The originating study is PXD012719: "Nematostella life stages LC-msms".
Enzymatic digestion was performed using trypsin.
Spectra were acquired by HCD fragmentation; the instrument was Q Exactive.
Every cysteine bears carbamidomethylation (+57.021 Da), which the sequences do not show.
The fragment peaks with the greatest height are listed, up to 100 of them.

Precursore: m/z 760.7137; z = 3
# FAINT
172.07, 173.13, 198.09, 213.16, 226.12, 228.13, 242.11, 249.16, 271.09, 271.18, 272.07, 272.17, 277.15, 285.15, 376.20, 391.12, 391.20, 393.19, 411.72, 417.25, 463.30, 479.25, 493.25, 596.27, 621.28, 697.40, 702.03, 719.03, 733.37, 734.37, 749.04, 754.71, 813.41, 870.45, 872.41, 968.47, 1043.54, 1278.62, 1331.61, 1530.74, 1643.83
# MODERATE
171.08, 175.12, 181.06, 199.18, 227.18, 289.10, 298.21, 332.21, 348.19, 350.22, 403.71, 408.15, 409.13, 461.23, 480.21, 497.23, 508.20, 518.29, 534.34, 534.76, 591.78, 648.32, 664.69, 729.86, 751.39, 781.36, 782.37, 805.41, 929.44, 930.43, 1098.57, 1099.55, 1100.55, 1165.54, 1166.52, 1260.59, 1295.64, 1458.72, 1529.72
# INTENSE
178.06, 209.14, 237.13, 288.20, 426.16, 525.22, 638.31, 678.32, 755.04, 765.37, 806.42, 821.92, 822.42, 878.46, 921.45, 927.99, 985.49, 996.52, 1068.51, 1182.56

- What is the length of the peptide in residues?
  The peptide is 18 residues long.

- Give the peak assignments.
  b7+: 822.42
b3+: 426.16
y14++: 878.46
y2+: 288.20
y9+: 1182.56
y5+: 678.32
y6+: 806.42
y7+: 921.45
b4+: 525.22
y15++: 927.99
precursor-NH3+++: 755.04
b8+: 985.49
y8+: 1068.51
b5+: 638.31
int. HV: 237.13
y16++: 996.52
y12++: 765.37
int. HV-CO: 209.14
y13++: 821.92
b2+: 289.10
y1+: 175.12
y16+++: 664.69
y9++: 591.78
b6+: 751.39
y10+: 1295.64
y8++: 534.76
y6++: 403.71
y11++: 729.86
y10++: 648.32
y9-NH3+: 1165.54
y4+: 518.29
b3-NH3+: 409.13
a4+: 497.23
b3-H2O+: 408.15
b4-NH3+: 508.20
b9+: 1098.57
int. HVI: 350.22
int. ILA: 298.21
int. IL: 227.18
b7-NH3+: 805.41
int. LAY: 348.19
y7++: 461.23
int. IL-CO: 199.18
int. YL: 277.15
int. VI: 213.16
precursor-H2O+++: 754.71
int. YL-CO: 249.16
b2-H2O+: 271.09
b5-NH3+: 621.28
y3+: 417.25
b2-NH3+: 272.07
b8++: 493.25
b7++: 411.72
y10-NH3+: 1278.62
b6-NH3+: 734.37
b8-NH3+: 968.47
int. LN: 228.13
b6++: 376.20
int. YLN: 391.20
int. HVIL: 463.30
y2-NH3+: 271.18
y13-NH3++: 813.41

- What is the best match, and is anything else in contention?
  CQHVILAYLNFDKCTELR
Assignment confidence: firm, 99%
Also possible: none found